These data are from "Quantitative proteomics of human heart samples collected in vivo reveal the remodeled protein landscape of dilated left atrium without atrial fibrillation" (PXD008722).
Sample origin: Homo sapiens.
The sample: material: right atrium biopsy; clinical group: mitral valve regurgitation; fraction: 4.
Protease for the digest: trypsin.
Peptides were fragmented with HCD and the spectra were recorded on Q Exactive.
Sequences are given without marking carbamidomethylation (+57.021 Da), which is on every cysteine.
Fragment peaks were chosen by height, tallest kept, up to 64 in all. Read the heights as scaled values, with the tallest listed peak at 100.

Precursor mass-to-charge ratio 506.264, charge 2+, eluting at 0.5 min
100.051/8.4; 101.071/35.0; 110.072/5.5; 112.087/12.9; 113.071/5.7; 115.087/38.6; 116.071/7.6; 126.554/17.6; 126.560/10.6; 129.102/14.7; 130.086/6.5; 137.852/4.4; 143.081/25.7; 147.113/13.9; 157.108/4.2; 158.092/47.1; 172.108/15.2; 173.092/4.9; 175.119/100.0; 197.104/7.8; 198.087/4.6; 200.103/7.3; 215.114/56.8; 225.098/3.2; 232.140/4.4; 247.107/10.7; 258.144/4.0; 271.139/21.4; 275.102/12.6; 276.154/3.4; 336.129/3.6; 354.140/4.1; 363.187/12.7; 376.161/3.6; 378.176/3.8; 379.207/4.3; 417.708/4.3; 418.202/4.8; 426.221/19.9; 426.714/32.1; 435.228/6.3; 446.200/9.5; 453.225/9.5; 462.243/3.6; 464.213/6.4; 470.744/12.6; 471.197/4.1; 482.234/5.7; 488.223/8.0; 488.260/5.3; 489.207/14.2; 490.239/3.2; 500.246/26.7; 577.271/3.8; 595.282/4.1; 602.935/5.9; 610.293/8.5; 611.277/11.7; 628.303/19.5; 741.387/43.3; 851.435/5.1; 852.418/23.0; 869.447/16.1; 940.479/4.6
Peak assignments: 147.113 y1, 276.154 y2, 363.187 y3, 500.246 y4, 628.303 y5, 741.387 y6, 869.447 y7, 435.228 y7²⁺, 940.479 y8, 470.744 y8²⁺, 143.081 b2, 271.139 b3, 129.102 y1-H2O, 130.086 y1-NH3, 258.144 y2-H2O, 482.234 y4-H2O, 610.293 y5-H2O, 611.277 y5-NH3, 851.435 y7-H2O, 852.418 y7-NH3, 426.221 y7-H2O²⁺, 426.714 y7-NH3²⁺, 115.087 a2, 172.108 int. AQ-CO, 197.104 int. HS-CO, 200.103 int. AQ, 225.098 int. HS, 336.129 int. HSE-H2O, 354.140 int. HSE, 379.207 int. LQH, 101.071 imm(Q), 110.072 imm(H)
Possible peptides: {"AAQLQHSEK": "99%"}
Modifications: none
Molecular formula: C42H70N14O15
Monoisotopic mass: 1010.5145 Da
Matched intensity: 53%